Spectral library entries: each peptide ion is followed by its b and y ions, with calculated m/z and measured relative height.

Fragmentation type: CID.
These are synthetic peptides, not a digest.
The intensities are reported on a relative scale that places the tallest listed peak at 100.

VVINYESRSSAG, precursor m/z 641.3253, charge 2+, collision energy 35
199.144 10 b2+
234.108 4 y3+
282.640 1 y6++
312.228 12 b3+
321.140 8 y4+
426.271 11 b4+
428.693 1 y8++
477.242 19 y5+
481.259 19 b8++
485.715 4 y9++
524.775 25 b9++
542.257 100 y10++
564.274 36 y6+
568.291 43 b10++
589.334 36 b5+
591.791 11 y11++
603.809 86 b11++
693.316 49 y7+
718.377 14 b6+
805.409 4 b7+
856.380 36 y8+
961.510 35 b8+
970.422 51 y9+
1048.542 22 b9+
1083.506 47 y10+
1135.574 33 b10+

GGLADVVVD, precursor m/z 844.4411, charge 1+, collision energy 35
299.171 1 b4+
414.198 5 b5+
513.267 23 b6+
612.335 64 b7+
711.404 100 b8+
787.420 3 y8+

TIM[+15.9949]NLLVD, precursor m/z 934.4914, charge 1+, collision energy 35
362.174 2 b3+
459.281 2 y4+
476.217 2 b4+
573.324 2 y5+
589.301 26 b5+
702.385 52 b6+
720.360 8 y6+
801.454 100 b7+

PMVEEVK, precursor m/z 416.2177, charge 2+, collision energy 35
147.113 8 y1+
229.101 29 b2+
246.181 61 y2+
328.169 11 b3+
367.691 2 y6++
375.224 4 y3+
457.212 8 b4+
504.266 13 y4+
586.254 52 b5+
603.335 100 y5+
685.323 9 b6+
734.375 34 y6+

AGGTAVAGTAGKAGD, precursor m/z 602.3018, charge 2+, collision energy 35
191.066 3 y2+
262.103 8 y3+
287.135 4 b4+
358.172 10 b5+
390.198 12 y4+
447.220 45 y5+
457.241 27 b6+
471.754 6 b12++
507.272 15 b13++
518.257 29 y6+
528.278 30 b7+
535.783 24 b14++
538.273 3 y13++
585.299 10 b8+
619.305 18 y7+
676.326 94 y8+
686.347 7 b9+
747.363 100 y9+
757.384 15 b10+
814.405 8 b11+
846.432 32 y10+
917.469 11 y11+
942.500 29 b12+
1013.537 16 b13+
1070.559 1 b14+